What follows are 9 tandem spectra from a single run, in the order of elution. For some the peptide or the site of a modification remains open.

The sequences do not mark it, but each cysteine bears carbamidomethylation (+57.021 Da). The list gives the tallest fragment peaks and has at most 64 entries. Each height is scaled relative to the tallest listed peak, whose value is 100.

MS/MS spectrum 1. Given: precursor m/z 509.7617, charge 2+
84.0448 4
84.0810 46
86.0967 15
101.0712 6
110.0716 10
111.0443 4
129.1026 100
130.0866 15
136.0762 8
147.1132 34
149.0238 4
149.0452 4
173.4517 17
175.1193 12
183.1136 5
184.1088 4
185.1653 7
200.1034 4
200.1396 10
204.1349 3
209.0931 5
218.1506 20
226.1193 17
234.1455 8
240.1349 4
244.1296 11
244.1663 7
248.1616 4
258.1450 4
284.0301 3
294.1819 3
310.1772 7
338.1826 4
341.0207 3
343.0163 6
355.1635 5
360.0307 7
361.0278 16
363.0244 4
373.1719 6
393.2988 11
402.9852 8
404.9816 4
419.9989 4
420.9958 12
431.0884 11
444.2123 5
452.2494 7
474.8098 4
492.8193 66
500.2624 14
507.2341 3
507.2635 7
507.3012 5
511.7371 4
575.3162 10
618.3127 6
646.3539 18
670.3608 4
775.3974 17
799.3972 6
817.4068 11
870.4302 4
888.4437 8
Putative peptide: DKEASAAQAK
Confidence: 95%
Could also be: none in contention
Formula: C41H71N13O17; Backbone bonds with an ion: 6 of 9
Ion assignments: {"imm(E-H2O)": 84.0448, "imm(K-NH3)": 84.0810, "imm(Q)": 101.0712, "y1-H2O": 129.1026, "y1-NH3": 130.0866, "y1": 147.1132, "y2-H2O": 200.1396, "y2": 218.1506, "b2-H2O": 226.1193, "b2": 244.1296, "b3-H2O": 355.1635, "b3": 373.1719, "b4": 444.2123, "y9²⁺": 452.2494, "y6": 575.3162, "y7": 646.3539, "y8": 775.3974}

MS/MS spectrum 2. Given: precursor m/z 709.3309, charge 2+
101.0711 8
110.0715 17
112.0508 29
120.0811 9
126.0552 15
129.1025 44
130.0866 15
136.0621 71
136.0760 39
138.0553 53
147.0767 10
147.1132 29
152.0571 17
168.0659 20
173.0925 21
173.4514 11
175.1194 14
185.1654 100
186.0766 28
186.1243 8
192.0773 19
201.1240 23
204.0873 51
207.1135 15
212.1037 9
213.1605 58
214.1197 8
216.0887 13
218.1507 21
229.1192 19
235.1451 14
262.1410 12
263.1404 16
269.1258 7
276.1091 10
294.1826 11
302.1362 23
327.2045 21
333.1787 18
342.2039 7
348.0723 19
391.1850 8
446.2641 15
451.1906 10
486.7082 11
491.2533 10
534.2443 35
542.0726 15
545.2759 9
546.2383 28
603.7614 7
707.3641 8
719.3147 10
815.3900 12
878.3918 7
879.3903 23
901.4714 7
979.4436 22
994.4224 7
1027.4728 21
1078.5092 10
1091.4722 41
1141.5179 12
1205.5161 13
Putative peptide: unidentified

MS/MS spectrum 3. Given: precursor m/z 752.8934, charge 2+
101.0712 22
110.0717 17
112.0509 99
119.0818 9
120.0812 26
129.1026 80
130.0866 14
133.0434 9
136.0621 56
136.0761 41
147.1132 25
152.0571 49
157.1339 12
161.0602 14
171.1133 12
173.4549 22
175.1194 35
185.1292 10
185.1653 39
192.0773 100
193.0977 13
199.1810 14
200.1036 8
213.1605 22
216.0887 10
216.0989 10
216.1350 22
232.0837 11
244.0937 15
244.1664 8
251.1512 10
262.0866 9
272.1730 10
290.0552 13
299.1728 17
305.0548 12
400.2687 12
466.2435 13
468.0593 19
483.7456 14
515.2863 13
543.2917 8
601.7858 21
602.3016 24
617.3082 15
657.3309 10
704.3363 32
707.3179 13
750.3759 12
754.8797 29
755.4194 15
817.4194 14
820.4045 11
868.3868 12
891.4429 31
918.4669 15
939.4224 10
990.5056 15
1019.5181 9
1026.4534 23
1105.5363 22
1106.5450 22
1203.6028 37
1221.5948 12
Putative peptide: IASKDVAIECGVSR
Confidence: 90%
Could also be: none in contention
Formula: C62H109N19O22S; Backbone bonds with an ion: 7 of 13
Ion assignments: {"imm(C(cam))": 133.0434, "a2": 157.1339, "y1": 175.1194, "b2": 185.1292, "a3": 244.1664, "b5": 515.2863, "b13-NH3²⁺": 657.3309, "y6": 707.3179, "y7": 820.4045, "y8": 891.4429, "y9": 990.5056, "y10": 1105.5363, "y10 isotope": 1106.5450}

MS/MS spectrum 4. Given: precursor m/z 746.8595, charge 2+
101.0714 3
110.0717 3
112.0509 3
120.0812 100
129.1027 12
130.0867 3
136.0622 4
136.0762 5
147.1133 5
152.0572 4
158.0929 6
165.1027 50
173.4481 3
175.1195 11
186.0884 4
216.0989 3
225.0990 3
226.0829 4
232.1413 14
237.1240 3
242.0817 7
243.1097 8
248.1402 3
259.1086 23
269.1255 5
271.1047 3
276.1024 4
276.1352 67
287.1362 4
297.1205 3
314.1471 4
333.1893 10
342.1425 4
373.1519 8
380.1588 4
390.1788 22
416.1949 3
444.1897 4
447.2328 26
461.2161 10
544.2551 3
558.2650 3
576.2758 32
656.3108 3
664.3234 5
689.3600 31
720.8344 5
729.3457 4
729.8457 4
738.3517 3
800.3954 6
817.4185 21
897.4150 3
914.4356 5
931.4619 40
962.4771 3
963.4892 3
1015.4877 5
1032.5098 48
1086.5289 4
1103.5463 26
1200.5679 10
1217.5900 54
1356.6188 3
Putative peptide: FQNATNQLENTGR
Confidence: 99%
Could also be: none in contention
Formula: C61H97N21O23; Backbone bonds with an ion: 11 of 12
Ion assignments: {"imm(Q)": 101.0714, "imm(F)": 120.0812, "y1-NH3": 158.0929, "y1": 175.1195, "int. NA": 186.0884, "int. TN": 216.0989, "y2": 232.1413, "int. QN": 243.1097, "a2": 248.1402, "b2-NH3": 259.1086, "int. NAT-H2O": 269.1255, "b2": 276.1352, "int. NAT": 287.1362, "int. QNA": 314.1471, "y3": 333.1893, "b3-NH3": 373.1519, "b3": 390.1788, "b4-NH3": 444.1897, "y4": 447.2328, "b4": 461.2161, "b5-H2O": 544.2551, "y5-H2O": 558.2650, "y5": 576.2758, "y12-H2O²⁺": 664.3234, "y6": 689.3600, "p-NH3²⁺": 738.3517, "y7-NH3": 800.3954, "y7": 817.4185, "y8-NH3": 914.4356, "y8": 931.4619, "y9-NH3": 1015.4877, "y9": 1032.5098, "y10-NH3": 1086.5289, "y10": 1103.5463, "y11-NH3": 1200.5679, "y11": 1217.5900}

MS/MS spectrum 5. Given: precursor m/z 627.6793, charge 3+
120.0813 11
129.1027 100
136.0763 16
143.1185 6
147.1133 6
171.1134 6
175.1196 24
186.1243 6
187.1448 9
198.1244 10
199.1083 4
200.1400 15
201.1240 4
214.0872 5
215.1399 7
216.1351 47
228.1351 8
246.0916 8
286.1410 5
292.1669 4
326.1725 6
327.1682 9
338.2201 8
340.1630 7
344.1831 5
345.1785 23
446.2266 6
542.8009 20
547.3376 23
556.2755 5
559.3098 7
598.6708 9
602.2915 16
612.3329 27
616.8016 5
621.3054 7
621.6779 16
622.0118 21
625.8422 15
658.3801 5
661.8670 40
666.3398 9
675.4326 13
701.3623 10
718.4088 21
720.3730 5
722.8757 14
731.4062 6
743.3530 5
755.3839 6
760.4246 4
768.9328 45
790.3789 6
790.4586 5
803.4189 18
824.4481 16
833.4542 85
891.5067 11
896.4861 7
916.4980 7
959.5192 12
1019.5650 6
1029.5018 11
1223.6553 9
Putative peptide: no peptide assigned

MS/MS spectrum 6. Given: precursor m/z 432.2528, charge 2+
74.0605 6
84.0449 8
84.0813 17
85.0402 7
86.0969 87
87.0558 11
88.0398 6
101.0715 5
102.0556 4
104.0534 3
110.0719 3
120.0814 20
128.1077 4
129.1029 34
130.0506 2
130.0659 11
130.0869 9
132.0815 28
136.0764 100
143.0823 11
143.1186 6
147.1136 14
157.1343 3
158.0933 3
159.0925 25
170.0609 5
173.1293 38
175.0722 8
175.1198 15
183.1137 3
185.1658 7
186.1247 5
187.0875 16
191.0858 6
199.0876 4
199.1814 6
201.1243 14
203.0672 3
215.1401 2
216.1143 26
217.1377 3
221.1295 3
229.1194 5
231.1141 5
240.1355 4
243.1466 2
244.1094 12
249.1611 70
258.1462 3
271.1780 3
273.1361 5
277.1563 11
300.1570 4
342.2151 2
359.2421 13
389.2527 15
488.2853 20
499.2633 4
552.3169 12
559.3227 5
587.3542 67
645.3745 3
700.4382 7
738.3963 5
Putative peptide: YIVEAIR
Confidence: 80%
Could also be: something unlisted (20%)
Ion assignments: {"imm(E-H2O)": 84.0449, "imm(L/I)": 86.0969, "imm(E)": 102.0556, "imm(Y)": 136.0764, "y1-NH3": 158.0933, "y1": 175.1198, "int. VE-CO": 201.1243, "int. VE": 229.1194, "a2": 249.1611, "y2-NH3": 271.1780, "b2": 277.1563, "int. VEA": 300.1570, "y3-NH3": 342.2151, "y3": 359.2421, "y4": 488.2853, "y5": 587.3542, "y6": 700.4382}

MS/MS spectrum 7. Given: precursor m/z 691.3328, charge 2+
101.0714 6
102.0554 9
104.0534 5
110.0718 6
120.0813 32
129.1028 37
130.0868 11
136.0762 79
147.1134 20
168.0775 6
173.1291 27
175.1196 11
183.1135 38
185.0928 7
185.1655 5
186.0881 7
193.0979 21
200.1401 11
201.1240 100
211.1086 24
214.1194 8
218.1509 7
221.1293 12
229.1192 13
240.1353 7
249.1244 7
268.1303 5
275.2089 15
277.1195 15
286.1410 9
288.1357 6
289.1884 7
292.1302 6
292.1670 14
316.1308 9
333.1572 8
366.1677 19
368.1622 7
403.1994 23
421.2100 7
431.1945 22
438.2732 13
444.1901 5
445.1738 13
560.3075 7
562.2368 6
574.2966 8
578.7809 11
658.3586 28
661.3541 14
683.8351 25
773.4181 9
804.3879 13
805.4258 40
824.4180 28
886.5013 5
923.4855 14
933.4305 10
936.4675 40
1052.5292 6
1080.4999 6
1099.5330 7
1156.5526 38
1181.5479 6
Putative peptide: SITFETEGINDR
Confidence: 85%
Could also be: something unlisted (15%)
Formula: C58H92N16O23; Backbone bonds with an ion: 6 of 11
Ion assignments: {"imm(E)": 102.0554, "imm(F)": 120.0813, "a2": 173.1291, "y1": 175.1196, "b2-H2O": 183.1135, "b2": 201.1240, "y5": 574.2966, "y7": 804.3879, "y8": 933.4305, "y9": 1080.4999, "y10": 1181.5479}

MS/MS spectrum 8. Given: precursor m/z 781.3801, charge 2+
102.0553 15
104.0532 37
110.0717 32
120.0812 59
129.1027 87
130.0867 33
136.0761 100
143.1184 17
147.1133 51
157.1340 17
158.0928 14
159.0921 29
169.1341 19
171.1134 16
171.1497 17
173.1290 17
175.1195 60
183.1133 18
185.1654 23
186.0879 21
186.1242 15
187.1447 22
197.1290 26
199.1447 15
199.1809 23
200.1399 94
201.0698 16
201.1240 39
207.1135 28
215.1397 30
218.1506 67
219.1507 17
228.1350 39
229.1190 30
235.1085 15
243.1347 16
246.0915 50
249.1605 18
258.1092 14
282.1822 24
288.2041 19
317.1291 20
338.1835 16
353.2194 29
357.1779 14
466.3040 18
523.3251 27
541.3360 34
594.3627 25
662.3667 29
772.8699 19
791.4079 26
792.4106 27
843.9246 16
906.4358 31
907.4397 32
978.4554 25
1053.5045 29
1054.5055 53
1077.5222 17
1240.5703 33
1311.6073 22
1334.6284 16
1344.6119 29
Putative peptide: none found

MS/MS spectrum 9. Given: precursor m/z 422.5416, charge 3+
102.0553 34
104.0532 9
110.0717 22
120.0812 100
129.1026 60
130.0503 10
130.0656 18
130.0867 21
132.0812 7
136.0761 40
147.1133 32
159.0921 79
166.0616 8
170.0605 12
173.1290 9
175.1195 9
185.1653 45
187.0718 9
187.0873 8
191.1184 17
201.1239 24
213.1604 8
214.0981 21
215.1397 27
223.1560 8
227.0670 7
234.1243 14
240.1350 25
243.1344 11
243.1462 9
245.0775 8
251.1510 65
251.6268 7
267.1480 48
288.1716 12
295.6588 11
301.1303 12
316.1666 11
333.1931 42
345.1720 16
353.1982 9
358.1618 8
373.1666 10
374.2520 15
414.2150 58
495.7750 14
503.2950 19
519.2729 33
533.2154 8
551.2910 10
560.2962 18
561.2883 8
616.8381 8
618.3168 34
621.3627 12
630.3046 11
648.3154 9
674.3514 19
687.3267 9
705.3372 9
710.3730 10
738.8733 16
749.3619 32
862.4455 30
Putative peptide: LHYFGEWWK
Confidence: 99%
Could also be: none in contention
Formula: C65H80N14O13; Backbone bonds with an ion: 7 of 8
Ion assignments: {"imm(E)": 102.0553, "imm(H)": 110.0717, "imm(F)": 120.0812, "y1-H2O": 129.1026, "y1-NH3": 130.0867, "imm(Y)": 136.0761, "y1": 147.1133, "imm(W)": 159.0921, "int. GE": 187.0718, "a2": 223.1560, "b2": 251.1510, "y3-NH3²⁺": 251.6268, "int. HY": 301.1303, "y2-NH3": 316.1666, "y2": 333.1931, "int. WW-CO": 345.1720, "int. WW": 373.1666, "b3": 414.2150, "y3": 519.2729, "b4": 561.2883, "y4-H2O": 630.3046, "y4": 648.3154, "y5-H2O": 687.3267, "y5": 705.3372}

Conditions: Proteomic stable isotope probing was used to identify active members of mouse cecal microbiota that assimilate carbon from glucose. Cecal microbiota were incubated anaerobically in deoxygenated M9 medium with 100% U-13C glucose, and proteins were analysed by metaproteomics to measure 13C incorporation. Proteins extracted from anaerobic cultures, FASP trypsin digestion (30 kDa filters), desalted; 1 µg peptides on XSelect CSH C18 nanoLC, 90 min gradient, Orbitrap Fusion DDA, HCD MS2 at 30,000 resolution, 5 m/z isolation window. Sample conditions: organism: mouse cecal microbiota; treatment: 100% U-13C glucose labelling; medium: deoxygenated M9 medium with 0.3 g/L sodium thioglycolate; setting: anaerobic incubation. The enzyme used for digestion was trypsin. Spectra from Orbitrap Fusion Lumos, fragmentation method HCD.